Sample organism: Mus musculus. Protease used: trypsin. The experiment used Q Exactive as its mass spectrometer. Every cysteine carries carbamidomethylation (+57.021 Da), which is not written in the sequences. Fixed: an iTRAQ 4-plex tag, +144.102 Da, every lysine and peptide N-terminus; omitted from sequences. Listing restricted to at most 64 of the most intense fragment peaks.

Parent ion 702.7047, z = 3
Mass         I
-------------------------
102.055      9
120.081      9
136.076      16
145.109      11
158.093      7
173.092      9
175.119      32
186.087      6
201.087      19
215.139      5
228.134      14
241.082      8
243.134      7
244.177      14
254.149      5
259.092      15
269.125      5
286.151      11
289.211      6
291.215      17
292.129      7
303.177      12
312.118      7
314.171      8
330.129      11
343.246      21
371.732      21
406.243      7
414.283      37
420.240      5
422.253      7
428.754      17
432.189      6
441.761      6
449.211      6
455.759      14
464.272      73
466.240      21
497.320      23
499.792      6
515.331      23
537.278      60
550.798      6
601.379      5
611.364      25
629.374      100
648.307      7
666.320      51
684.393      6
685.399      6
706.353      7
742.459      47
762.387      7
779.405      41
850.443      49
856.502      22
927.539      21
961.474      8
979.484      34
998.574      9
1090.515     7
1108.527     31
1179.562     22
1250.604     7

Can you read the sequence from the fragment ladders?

Since the precursor at m/z 702.7047 has charge 3+, its neutral mass is 2105.092 Da.

For the y series, read from the C-terminus and start from water plus a proton (19.018):
y1 175.119: +156.101 = R
y2 303.177: +128.058 = Q
y3 466.240: +163.063 = Y
y4 537.278: +71.038 = A
y5 666.320: +129.042 = E
y6 779.405: +113.085 = L/I
y7 850.443: +71.038 = A
y8 979.484: +129.041 = E
y9 1108.527: +129.043 = E
y10 1179.562: +71.035 = A
y11 1250.604: +71.042 = A
MH+ minus the last y ion: 855.50 = a gap, left open

We read the b series from the N-terminus, starting from a proton (1.007):
b1 244.177: +243.170 = V with the terminal +144.10
b2 343.246: +99.069 = V
b3 414.283: +71.037 = A
b4 515.331: +101.048 = T
b5 629.374: +114.043 = N
b6 742.459: +113.085 = L/I
b7 856.502: +114.043 = N
b8 927.539: +71.037 = A
b9 998.574: +71.035 = A

VVATNLNAAEEALEAYQR matches; calculated mass 2105.087 Da. The masses do not tell L from I, so that choice is not read from the ladders.

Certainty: 99%
Fragment assignments:
- 102.055: immonium E
- 136.076: immonium Y
- 145.109: whole tag
- 158.093: y1-17
- 173.092: int. AT
- 175.119: y1
- 186.087: int. NA
- 201.087: int. AE
- 215.139: int. LE-28
- 228.134: int. NL
- 241.082: int. EE-18
- 243.134: int. LE
- 244.177: b1
- 259.092: int. EE
- 286.151: y2-17
- 292.129: int. YQ
- 303.177: y2
- 312.118: int. AEE-18
- 314.171: int. EAL
- 330.129: int. AEE
- 343.246: b2
- 414.283: b3
- 449.211: y3-17
- 466.240: y3
- 497.320: b4-18
- 515.331: b4
- 537.278: y4
- 601.379: a5
- 611.364: b5-18
- 629.374: b5
- 648.307: y5-18
- 666.320: y5
- 742.459: b6
- 779.405: y6
- 850.443: y7
- 856.502: b7
- 927.539: b8
- 961.474: y8-18
- 979.484: y8
- 998.574: b9
- 1090.515: y9-18
- 1108.527: y9
- 1179.562: y10
- 1250.604: y11